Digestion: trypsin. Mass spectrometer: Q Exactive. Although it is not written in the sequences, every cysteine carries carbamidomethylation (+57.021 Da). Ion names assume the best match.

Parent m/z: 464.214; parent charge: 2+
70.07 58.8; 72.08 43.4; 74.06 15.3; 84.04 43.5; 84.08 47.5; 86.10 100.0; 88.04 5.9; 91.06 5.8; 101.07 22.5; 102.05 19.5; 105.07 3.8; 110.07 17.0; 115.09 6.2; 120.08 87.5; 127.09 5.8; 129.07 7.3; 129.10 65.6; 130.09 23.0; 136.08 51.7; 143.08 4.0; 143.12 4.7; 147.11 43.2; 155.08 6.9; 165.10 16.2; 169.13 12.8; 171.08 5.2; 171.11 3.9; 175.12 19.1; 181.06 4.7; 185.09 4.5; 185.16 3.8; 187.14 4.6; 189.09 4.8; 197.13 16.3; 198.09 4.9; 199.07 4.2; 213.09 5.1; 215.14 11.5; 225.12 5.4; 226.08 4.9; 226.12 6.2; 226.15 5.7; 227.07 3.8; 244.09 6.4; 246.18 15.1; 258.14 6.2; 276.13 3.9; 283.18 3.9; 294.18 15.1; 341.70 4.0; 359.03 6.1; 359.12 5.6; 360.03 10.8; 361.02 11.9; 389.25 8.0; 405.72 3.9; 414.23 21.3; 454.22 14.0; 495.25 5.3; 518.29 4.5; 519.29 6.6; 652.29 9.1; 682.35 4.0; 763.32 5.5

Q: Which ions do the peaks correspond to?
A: y1 = 147.11; y2 = 294.18; y5 = 652.29; b2 = 276.13; y1-H2O = 129.10; y1-NH3 = 130.09; y6-NH3 = 763.32; Q-NH3 immonium = 84.04; K-NH3 immonium = 84.08; D immonium = 88.04; Q immonium = 101.07; F immonium = 120.08

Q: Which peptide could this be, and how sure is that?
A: {"FQDQDFK": "probable"}

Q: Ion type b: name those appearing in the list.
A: b2.

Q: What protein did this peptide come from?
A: Calpain 12 (capn12, A0A671VZW4), residues 28 to 34.